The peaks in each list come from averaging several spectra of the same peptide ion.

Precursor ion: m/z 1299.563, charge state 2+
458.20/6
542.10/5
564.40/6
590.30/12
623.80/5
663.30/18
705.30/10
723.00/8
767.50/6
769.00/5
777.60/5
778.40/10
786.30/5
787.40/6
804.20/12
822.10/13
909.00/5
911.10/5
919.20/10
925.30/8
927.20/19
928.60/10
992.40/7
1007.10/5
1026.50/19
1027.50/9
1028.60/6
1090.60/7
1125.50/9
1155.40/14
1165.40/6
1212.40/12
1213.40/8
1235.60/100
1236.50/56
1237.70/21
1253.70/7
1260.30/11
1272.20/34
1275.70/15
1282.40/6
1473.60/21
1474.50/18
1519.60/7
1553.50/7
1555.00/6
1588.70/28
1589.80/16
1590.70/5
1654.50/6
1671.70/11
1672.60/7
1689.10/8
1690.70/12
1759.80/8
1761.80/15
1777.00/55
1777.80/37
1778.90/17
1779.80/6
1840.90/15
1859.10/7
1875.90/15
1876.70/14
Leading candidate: YTEDDVVSTDFNGEVC[+57.0215]TSVFDAK 0.99
Chemical formula: C111H164N26O44S | Explained intensity: 45% | Protein match: Glyceraldehyde-3-phosphate dehydrogenase A (gapA, P0A9B2) | Taxon: Escherichia coli | Residues whose order the peaks leave open: Y1-V6, S8-T9, T17-K23
Peaks accounted for:
mz,ion
705.30,b6-H2O
723.00,b6
767.50,y7
804.20,b7-H2O
822.10,b7
927.20,y8
992.40,b9-H2O
1026.50,y9
1027.50,y9 isotope
1125.50,b10
1155.40,y10
1212.40,y11
1213.40,y11 isotope
1272.20,b11
1473.60,y13
1474.50,y13 isotope
1588.70,y14
1589.80,y14 isotope
1654.50,b15-NH3
1671.70,b15
1759.80,y16-NH3
1777.00,y16
1777.80,y16 isotope
1875.90,y17

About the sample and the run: The sample is from Escherichia coli. Fragmentation was done with CID. Fragments were measured at unit resolution, so match them within 0.5 m/z.